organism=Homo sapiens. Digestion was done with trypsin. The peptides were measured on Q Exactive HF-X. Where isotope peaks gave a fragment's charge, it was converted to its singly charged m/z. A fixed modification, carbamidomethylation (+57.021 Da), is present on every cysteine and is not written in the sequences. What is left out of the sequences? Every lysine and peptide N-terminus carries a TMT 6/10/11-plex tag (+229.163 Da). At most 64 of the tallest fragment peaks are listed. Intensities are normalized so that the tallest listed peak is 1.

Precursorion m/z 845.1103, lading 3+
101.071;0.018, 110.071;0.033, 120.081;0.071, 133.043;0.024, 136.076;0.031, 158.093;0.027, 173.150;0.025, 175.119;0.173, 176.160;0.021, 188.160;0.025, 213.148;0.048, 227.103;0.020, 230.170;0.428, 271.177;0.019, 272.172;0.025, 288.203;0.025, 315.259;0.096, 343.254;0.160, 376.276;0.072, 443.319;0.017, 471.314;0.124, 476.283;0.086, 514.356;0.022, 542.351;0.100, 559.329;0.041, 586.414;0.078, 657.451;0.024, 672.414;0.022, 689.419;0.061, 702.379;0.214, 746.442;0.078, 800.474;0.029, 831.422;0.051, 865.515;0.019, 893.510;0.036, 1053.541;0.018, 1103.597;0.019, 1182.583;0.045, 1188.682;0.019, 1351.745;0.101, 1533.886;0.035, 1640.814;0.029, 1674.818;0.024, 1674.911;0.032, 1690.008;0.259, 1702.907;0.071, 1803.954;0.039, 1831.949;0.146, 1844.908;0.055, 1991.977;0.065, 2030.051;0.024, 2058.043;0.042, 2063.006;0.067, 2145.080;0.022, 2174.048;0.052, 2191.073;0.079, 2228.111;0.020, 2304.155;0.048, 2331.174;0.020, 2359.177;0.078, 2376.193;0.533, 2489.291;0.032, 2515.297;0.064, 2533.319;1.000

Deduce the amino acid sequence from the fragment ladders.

In neutral form, the 3+ precursor at m/z 845.1103 has a mass of 2532.309 Da.

In the y series, reading runs from the C-terminus and begins at water plus a proton (19.018):
y1 175.119: +156.101 = R
y2 288.203: +113.084 = L/I
y4 476.283: +188.080 = maybe G + M, or S + T; order not shown
y6 702.379: +226.096 = maybe E + P; order not shown
y7 831.422: +129.043 = E
y8 1188.682: +357.260 = K(+229.16)
y9 1351.745: +163.063 = Y
y11 1640.814: +289.069 = maybe C(+57.02) + E; order not shown
y13 1844.908: +204.094 = maybe F + G; order not shown
y14 1991.977: +147.069 = F
y15 2063.006: +71.029 = A
y16 2191.073: +128.067 = Q
Subtracting the last y ion from MH+: 342.24 = L/I with the terminal +229.16

Stepping through the b ions from the N-terminus, beginning from a proton (1.007):
b1 343.254: +342.247 = L/I with the terminal +229.16
b2 471.314: +128.060 = Q
b3 542.351: +71.037 = A
b4 689.419: +147.068 = F
b5 746.442: +57.023 = G
b6 893.510: +147.068 = F
b7 1053.541: +160.031 = C(+57.02)
b8 1182.583: +129.042 = E
b10 1702.907: +520.324 = maybe K(+229.16) + Y; order not shown
b11 1831.949: +129.042 = E
b13 2058.043: +226.094 = maybe E + P; order not shown
b14 2145.080: +87.037 = S
The last b ion falls 370.23 short of MH+ minus water, which corresponds to residues left unassigned

Joining the ladders at b 2145.080 and y 288.203: 101.04 = T

That gives LQAFGFCEYKE<gap 226.094>STLR; these steps do not settle the rest. L = Leu or Ile.

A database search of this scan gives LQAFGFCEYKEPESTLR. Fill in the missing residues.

- PE: calculated 226.095, observed 226.094
Peptide mass: 2532.309 Da (calculated).

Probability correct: 99%
Ion assignments:
m/z 2533.319: prec
m/z 230.170: cleaved tag
m/z 702.379: y_6
m/z 175.119: y_1
m/z 343.254: b_1
m/z 1831.949: b_11
m/z 471.314: b_2
m/z 1351.745: y_9
m/z 542.351: b_3
m/z 315.259: a_1
m/z 476.283: y_4
m/z 2191.073: y_16
m/z 746.442: b_5
m/z 1702.907: b_10
m/z 120.081: imm F
m/z 2063.006: y_15
m/z 1991.977: y_14
m/z 689.419: b_4
m/z 1844.908: y_13
m/z 2174.048: y_16-NH3
m/z 831.422: y_7
m/z 1182.583: b_8
m/z 2058.043: b_13
m/z 1803.954: a_11
m/z 893.510: b_6
m/z 1674.911: a_10
m/z 136.076: imm Y
m/z 1640.814: y_11
m/z 158.093: y_1-NH3
m/z 288.203: y_2
m/z 133.043: imm C(cam)
m/z 2030.051: a_13
m/z 514.356: a_3
m/z 2145.080: b_14
m/z 227.103: EP internal
m/z 2228.111: b_15-H2O
m/z 865.515: a_6
m/z 1188.682: y_8
m/z 271.177: y_2-NH3
m/z 101.071: imm Q
m/z 1053.541: b_7
m/z 443.319: a_2